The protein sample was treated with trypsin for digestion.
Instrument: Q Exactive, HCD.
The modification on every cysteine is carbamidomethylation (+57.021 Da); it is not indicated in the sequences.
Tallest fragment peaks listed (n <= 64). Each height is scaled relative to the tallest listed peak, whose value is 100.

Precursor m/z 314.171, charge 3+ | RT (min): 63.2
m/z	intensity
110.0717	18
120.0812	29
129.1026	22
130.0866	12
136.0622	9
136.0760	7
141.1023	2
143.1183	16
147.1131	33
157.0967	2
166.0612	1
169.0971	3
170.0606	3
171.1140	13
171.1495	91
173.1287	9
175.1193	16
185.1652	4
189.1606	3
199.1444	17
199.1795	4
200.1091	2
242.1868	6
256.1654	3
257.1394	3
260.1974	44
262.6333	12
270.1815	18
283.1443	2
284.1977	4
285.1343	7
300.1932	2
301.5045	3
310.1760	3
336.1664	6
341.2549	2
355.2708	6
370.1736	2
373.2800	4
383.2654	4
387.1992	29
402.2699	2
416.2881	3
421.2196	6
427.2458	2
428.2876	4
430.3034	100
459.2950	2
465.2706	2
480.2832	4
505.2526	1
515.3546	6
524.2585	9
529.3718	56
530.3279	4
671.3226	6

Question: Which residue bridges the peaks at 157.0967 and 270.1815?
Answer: Taking the difference yields 113.0848, in agreement with leucine or isoleucine (L/I), residue mass 113.0841.

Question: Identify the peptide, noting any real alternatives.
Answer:
* VGLFHPDR 95%
* LVGFHPDR 5%

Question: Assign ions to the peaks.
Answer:
387.1992: y3
120.0812: immonium F
129.1026: a2
270.1815: b3
110.0717: immonium H
175.1193: y1
262.6333: y4^2
524.2585: y4
671.3226: y5
242.1868: a3
336.1664: y5^2
421.2196: y7^2
370.1736: y3-NH3
157.0967: b2